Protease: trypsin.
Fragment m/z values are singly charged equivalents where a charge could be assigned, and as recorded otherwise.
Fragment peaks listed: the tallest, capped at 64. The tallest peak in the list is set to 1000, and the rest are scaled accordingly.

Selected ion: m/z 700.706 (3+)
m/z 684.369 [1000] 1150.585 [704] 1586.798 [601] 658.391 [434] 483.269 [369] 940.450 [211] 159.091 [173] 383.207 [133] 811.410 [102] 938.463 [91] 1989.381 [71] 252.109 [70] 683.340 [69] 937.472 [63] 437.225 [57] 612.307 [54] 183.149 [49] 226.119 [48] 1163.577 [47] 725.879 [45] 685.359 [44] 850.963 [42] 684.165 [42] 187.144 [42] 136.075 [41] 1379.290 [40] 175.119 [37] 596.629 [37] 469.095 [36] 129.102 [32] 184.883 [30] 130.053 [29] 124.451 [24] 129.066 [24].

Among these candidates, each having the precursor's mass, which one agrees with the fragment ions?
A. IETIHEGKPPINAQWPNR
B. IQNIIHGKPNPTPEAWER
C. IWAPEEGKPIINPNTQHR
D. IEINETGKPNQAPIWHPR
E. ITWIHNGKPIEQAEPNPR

E fits best.

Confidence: 99%
Matched peaks: immonium W at 159.091 | y1 at 175.119 | a2 at 187.144 | int HN at 252.109 | b6++ at 383.207 | int HNGK at 437.225 | y4 at 483.269 | y5 at 612.307 | y6 at 683.340 | y7 at 811.410 | y8 at 940.450 | y10 at 1150.585 | y14 at 1586.798